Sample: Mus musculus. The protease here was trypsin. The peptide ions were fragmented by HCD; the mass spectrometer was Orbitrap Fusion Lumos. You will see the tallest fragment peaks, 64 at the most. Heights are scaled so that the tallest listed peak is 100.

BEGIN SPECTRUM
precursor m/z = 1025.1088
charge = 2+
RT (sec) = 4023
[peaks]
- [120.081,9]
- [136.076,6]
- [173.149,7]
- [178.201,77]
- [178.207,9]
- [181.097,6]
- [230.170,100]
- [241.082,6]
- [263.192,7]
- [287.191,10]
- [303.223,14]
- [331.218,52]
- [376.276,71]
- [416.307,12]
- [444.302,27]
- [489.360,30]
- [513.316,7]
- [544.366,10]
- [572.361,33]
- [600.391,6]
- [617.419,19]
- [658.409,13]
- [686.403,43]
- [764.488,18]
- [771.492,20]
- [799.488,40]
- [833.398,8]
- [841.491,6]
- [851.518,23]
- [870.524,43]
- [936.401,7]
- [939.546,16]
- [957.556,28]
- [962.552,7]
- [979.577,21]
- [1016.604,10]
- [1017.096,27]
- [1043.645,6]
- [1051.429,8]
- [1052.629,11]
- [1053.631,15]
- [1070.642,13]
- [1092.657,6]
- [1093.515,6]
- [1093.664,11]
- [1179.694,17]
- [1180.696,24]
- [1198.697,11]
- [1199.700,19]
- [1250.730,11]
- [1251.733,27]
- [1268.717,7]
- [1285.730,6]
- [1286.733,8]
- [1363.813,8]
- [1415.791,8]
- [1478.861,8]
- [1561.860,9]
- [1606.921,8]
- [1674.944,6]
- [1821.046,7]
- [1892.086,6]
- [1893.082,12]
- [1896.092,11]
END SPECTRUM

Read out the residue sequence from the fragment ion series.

The precursor, m/z 1025.1088 with charge state 2+, has neutral mass 2048.203 Da.

y series | from C-terminus | start H2O + H+ (19.018):
y1 376.276: +357.258 = K(+229.16)
y2 489.360: +113.084 = L/I
y3 617.419: +128.059 = Q
y4 764.488: +147.069 = F
y5 851.518: +87.030 = S
y6 979.577: +128.059 = Q
y7 1092.657: +113.080 = L/I
y8 1179.694: +87.037 = S
y9 1250.730: +71.036 = A
y10 1363.813: +113.083 = L/I
MH+ minus the last y ion: 685.40 = an unread stretch

b ions in order from the N-terminus, measured from a proton (1.007):
b1 331.218: +330.211 = T with the terminal +229.16
b2 444.302: +113.084 = L/I
b3 572.361: +128.059 = Q
b4 686.403: +114.042 = N
b5 799.488: +113.085 = L/I
b6 870.524: +71.036 = A
b7 957.556: +87.032 = S
b8 1070.642: +113.086 = L/I
b9 1198.697: +128.055 = Q
b10 1285.730: +87.033 = S

The matched sequence, (tmt)-TIQNLASIQSFQIK(tmt), has a theoretical mass of 2048.204 Da. Note that the steps do not separate L from I.

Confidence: high
Annotated peaks: 376.276 (y1), 489.360 (y2), 617.419 (y3), 764.488 (y4), 851.518 (y5), 979.577 (y6), 1092.657 (y7), 1179.694 (y8), 1250.730 (y9), 1363.813 (y10), 331.218 (b1), 444.302 (b2), 572.361 (b3), 686.403 (b4), 799.488 (b5), 870.524 (b6), 957.556 (b7), 1070.642 (b8), 1198.697 (b9), 1285.730 (b10), 600.391 (y3-NH3), 962.552 (y6-NH3), 939.546 (b7-H2O), 1052.629 (b8-H2O), 1180.696 (b9-H2O), 303.223 (a1), 416.307 (a2), 544.366 (a3), 658.409 (a4), 771.492 (a5), 1016.604 (prec-NH3²⁺), 120.081 (immonium F), 230.170 (cleaved tag), 1286.733 (b10 iso1)